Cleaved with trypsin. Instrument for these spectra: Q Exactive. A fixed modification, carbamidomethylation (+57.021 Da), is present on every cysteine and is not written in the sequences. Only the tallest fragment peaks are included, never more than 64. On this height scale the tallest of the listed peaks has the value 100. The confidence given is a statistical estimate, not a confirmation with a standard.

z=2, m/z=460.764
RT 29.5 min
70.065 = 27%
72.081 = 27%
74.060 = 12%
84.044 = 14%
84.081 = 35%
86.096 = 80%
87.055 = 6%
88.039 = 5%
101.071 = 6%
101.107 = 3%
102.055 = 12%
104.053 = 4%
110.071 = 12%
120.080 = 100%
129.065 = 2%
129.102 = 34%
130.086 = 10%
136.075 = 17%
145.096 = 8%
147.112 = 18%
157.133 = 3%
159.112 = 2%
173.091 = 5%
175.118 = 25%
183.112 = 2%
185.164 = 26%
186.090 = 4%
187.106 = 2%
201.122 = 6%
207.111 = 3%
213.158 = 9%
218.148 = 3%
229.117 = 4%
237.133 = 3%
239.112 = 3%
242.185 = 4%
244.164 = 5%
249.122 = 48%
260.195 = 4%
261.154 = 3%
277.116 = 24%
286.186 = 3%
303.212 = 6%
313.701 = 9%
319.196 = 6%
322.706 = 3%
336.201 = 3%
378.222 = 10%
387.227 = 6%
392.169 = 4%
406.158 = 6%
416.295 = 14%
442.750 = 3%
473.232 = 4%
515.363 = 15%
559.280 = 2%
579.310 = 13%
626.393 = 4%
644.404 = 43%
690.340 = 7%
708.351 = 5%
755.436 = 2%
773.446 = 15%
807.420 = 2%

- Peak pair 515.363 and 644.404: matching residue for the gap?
  Taking the difference yields 129.041, in agreement with glutamate (E), residue mass 129.043.

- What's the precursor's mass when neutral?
  Evaluating 2 × (m/z − 1.00728) gives 919.513 Da.

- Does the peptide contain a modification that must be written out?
  No.

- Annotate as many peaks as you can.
    175.118 y1
  303.212 y2
  416.295 y3
  515.363 y4
  644.404 y5
  322.706 y5(2+)
  773.446 y6
  387.227 y6(2+)
  277.116 b2
  406.158 b3
  286.186 y2-NH3
  626.393 y5-H2O
  313.701 y5-H2O(2+)
  755.436 y6-H2O
  378.222 y6-H2O(2+)
  249.122 a2
  185.164 int(VL-CO)
  201.122 int(EV-CO)
  213.158 int(VL)
  229.117 int(EV)
  242.185 int(LK)
  72.081 imm. V
  84.044 imm. E-H2O
  84.081 imm. K-NH3
  86.096 imm. L/I
  101.107 imm. K
  102.055 imm. E
  120.080 imm. F

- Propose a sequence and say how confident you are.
  FEEVLKR (99%)

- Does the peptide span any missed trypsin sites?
  Count: 1. Location: after K6.

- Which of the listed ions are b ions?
  b2 and b3.

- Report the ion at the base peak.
  m/z 120.080: imm. F, the immonium ion of phenylalanine.